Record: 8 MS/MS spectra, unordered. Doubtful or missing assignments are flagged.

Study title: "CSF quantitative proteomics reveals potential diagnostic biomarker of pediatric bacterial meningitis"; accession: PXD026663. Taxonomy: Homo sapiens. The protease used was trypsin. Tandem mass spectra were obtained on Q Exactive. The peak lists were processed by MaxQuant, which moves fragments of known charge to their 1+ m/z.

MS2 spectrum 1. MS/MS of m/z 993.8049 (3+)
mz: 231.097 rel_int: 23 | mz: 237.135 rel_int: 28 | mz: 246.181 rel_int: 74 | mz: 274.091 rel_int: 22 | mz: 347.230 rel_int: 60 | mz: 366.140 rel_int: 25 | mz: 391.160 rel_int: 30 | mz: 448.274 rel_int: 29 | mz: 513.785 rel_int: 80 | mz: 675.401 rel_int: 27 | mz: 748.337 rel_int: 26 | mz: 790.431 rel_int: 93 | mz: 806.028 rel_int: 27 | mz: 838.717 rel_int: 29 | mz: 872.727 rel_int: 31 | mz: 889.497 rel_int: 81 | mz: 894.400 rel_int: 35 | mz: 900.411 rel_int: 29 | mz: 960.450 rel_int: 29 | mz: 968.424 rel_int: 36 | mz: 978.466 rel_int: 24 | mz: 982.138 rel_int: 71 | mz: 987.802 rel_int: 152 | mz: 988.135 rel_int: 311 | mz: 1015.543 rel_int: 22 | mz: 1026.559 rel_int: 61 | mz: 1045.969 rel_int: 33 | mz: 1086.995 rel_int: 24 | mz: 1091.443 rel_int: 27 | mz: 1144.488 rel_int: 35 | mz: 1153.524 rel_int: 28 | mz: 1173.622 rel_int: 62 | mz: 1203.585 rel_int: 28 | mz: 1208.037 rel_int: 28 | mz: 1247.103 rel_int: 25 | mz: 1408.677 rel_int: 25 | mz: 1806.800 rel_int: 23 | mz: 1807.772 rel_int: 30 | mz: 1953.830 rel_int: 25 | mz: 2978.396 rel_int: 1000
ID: WERP[+15.9949]FEVKDTEEEDFHVDQVTTVK
How sure: 35%
Other contenders: other [65%]
Explained peaks: 246.181 (y2); 347.230 (y3); 448.274 (y4); 675.401 (y6); 790.431 (y7); 889.497 (y8); 1026.559 (y9); 513.785 (y9(2+)); 1173.622 (y10); 960.450 (b7); 1203.585 (b9); 1806.800 (b14); 1953.830 (b15); 1045.969 (b16(2+)); 968.424 (b15-H2O(2+)); 1086.995 (b17-NH3(2+)); 1144.488 (b18-NH3(2+)); 1208.037 (b19-H2O(2+)); 987.802 (p-H2O(3+)); 988.135 (p-NH3(3+)); 231.097 (internal TE); 237.135 (internal HV)

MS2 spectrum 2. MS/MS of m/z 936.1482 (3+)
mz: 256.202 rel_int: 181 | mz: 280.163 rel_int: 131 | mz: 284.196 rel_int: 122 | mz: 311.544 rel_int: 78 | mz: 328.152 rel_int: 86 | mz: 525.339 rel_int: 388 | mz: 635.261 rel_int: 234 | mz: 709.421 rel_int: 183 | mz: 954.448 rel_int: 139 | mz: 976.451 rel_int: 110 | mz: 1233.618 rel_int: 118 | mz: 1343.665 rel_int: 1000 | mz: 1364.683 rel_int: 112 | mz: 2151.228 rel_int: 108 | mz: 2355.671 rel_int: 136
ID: [+57.0215]-LLEPHC[+57.0215]FPLSLVPTEFC[+57.0215]PSPPALK
How sure: 35%
Other contenders: other [65%]
Explained peaks: 525.339 (y5); 709.421 (y7); 1343.665 (y12); 284.196 (b2); 954.448 (b7); 256.202 (a2); 328.152 (internal PTE)

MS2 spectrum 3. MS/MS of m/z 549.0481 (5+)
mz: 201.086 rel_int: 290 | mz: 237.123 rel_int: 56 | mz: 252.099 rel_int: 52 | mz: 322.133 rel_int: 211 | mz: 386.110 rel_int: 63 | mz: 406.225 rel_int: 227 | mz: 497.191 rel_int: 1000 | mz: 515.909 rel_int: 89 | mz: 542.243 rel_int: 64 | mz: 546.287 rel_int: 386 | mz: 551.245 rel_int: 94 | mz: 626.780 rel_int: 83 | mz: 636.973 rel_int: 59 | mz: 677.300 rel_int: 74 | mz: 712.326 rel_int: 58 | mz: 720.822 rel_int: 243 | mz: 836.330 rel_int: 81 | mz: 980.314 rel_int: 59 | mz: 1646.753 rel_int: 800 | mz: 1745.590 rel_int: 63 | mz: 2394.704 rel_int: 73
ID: none found

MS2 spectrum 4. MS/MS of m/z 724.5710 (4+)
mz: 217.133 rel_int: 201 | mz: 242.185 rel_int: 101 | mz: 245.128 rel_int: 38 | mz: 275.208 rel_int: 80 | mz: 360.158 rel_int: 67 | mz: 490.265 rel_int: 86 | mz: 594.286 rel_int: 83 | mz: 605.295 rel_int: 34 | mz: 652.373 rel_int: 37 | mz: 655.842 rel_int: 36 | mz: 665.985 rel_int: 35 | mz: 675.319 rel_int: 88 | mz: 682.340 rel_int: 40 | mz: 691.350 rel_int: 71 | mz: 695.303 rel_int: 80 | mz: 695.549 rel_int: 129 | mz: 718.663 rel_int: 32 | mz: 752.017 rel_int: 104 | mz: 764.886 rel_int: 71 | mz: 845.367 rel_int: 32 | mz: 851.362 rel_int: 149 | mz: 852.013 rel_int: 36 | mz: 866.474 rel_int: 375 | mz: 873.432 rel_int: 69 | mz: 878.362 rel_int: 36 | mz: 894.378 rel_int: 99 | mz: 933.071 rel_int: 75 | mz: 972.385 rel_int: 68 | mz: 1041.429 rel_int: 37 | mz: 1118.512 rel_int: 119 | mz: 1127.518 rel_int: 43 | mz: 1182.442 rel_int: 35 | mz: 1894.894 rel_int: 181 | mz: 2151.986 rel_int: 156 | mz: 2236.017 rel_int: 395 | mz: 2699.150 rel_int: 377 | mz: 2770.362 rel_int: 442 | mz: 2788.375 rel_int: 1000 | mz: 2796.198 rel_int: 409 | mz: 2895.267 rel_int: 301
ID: VPFDAATLHTSTAMAAQHGMDDDGTGQK, carrying a sodium ion in place of a proton (+21.982 Da) at an undetermined site
How sure: 40%
Other contenders: other [60%]
Explained peaks: 490.265 (y5); 605.295 (y6); 1182.442 (y11); 878.362 (y17(2+)); 972.385 (y19(2+)); 851.362 (y25(3+)); 2699.150 (y26); 2796.198 (y27); 718.663 (b21(3+)); 2895.267 (p); 360.158 (internal PFD)

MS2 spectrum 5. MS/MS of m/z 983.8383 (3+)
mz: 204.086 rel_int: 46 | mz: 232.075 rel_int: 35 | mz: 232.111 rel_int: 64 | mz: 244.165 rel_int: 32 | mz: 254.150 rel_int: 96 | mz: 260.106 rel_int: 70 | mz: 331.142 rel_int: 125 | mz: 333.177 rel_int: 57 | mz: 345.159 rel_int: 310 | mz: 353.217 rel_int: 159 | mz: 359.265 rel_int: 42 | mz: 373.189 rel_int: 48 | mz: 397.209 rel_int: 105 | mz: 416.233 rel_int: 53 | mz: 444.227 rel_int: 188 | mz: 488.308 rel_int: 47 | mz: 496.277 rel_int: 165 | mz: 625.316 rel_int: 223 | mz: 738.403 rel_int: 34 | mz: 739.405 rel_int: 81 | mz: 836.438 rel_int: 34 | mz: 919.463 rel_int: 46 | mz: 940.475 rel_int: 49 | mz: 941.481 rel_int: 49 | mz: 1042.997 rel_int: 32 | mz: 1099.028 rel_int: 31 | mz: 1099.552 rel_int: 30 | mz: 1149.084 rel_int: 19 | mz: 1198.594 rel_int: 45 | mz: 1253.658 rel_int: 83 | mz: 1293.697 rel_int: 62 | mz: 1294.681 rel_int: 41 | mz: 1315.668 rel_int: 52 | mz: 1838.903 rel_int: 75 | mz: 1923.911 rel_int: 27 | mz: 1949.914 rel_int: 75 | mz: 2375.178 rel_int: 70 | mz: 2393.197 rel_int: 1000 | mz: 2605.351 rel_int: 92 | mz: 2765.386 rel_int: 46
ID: IAC[+57.0215]VLPVLMDGIQSHPQKPFYTVGEK plus a sodium ion in place of a proton (+21.982 Da), site not determined
How sure: 40%
Other contenders: other [60%]
Explained peaks: 333.177 (y3); 940.475 (y8); 1293.697 (y11); 1099.028 (y19(2+)); 2393.197 (y21); 1253.658 (y22(2+)); 2605.351 (y23); 2765.386 (y24); 345.159 (b3); 444.227 (b4); 941.481 (b17(2+)); 2375.178 (y21-H2O); 1294.681 (y23-NH3(2+)); 416.233 (a4); 232.075 (internal AC[+57.0215]); 232.111 (internal C[+57.0215]V-CO); 260.106 (internal C[+57.0215]V); 331.142 (internal AC[+57.0215]V); 373.189 (internal C[+57.0215]VL)

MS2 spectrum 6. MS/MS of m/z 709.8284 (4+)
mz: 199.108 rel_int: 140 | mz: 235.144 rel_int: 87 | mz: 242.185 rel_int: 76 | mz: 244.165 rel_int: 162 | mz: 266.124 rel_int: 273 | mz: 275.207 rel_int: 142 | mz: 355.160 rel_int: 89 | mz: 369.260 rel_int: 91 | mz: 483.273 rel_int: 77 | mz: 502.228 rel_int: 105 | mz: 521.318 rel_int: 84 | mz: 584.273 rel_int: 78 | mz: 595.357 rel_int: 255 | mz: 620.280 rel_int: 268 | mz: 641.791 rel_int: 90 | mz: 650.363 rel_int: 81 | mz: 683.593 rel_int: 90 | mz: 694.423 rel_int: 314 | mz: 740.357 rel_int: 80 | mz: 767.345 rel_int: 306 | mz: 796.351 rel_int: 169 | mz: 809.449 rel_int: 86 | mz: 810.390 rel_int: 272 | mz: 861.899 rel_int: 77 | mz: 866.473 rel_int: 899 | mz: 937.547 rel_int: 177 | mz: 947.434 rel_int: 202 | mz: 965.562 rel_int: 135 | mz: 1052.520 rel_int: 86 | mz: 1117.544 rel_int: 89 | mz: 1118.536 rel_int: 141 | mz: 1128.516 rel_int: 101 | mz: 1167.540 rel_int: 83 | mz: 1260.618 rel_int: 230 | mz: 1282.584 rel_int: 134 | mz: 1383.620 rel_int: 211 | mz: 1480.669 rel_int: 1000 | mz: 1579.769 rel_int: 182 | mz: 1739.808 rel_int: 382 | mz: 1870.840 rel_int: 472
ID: HQPQEFPTYVEPTN[+0.9840]DEIC[+57.0215]EAFRK
How sure: 99%
Explained peaks: 521.318 (y4); 650.363 (y5); 810.390 (y6); 1052.520 (y8); 1167.540 (y9); 584.273 (y9(2+)); 1282.584 (y10); 641.791 (y10(2+)); 1383.620 (y11); 1480.669 (y12); 266.124 (b2); 620.280 (b5); 767.345 (b6); 1128.516 (b9); 796.351 (y13-H2O(2+)); 947.434 (b8-H2O); 199.108 (internal PT); 355.160 (internal PQE); 502.228 (internal PQEF)

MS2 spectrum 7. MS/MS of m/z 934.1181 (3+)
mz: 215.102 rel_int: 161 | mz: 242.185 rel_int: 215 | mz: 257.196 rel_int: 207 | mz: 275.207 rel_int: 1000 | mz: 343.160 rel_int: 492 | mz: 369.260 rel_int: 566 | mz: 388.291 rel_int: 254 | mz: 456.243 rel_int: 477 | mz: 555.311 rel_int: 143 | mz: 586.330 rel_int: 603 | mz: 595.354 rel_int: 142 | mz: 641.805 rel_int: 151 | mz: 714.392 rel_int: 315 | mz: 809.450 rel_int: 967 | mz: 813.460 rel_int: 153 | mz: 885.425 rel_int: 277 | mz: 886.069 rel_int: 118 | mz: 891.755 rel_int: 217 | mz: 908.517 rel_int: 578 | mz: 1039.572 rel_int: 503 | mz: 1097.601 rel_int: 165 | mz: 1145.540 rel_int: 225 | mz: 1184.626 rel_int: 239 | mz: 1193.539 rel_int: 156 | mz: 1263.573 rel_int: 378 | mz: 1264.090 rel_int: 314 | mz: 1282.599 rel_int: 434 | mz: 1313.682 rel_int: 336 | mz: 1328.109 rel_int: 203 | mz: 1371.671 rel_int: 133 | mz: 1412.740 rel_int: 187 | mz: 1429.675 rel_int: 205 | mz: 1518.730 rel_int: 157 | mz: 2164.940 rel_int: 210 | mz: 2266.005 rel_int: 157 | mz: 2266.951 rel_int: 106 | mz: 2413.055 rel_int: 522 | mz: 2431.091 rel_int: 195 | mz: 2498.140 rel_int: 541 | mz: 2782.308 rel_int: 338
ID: LVRPEVDVMC[+57.0215]TAFHDNEETFLKK + a sodium ion in place of a proton (+21.982 Da) (site open)
How sure: 90%
Explained peaks: 275.207 (y2); 388.291 (y3); 1145.540 (y9); 1282.599 (y10); 641.805 (y10(2+)); 1429.675 (y11); 369.260 (b3); 595.354 (b5); 809.450 (b7); 908.517 (b8); 1371.671 (b12); 1518.730 (b13); 2164.940 (b18); 2413.055 (b20); 1263.573 (b21(2+)); 257.196 (y2-H2O); 215.102 (internal VD); 242.185 (internal LK)

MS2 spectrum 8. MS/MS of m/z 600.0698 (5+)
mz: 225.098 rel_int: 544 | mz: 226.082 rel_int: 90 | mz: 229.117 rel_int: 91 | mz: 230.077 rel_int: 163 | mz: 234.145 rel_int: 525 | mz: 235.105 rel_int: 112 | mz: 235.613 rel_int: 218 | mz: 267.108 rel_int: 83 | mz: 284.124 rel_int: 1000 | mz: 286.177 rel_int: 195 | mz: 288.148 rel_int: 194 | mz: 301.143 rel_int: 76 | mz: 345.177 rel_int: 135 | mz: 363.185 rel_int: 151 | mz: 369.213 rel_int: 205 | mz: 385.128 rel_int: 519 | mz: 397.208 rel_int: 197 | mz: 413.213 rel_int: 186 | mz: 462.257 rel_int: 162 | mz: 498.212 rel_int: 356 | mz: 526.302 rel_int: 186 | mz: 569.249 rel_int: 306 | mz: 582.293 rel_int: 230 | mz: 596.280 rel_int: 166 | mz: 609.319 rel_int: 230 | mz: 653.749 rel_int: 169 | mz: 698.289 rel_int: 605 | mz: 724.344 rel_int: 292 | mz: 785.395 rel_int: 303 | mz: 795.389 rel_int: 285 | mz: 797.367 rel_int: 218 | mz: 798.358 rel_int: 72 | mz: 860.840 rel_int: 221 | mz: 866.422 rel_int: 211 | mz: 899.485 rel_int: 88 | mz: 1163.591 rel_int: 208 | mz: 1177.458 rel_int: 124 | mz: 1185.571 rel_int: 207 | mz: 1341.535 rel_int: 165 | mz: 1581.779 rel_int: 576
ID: SHC[+57.0215]IAEVENDEMPADLPSLAADFVESK with a sodium ion in place of a proton (+21.982 Da); the site is not settled
How sure: 90%
Explained peaks: 234.145 (y2); 363.185 (y3); 462.257 (y4); 609.319 (y5); 724.344 (y6); 795.389 (y7); 866.422 (y8); 1163.591 (y11); 582.293 (y11(2+)); 225.098 (b2); 385.128 (b3); 498.212 (b4); 569.249 (b5); 698.289 (b6); 797.367 (b7); 1177.458 (b10); 653.749 (b11(2+)); 860.840 (b15(2+)); 345.177 (y3-H2O); 229.117 (internal EV); 284.124 (internal PAD); 369.213 (internal PSLA); 397.208 (internal PADL)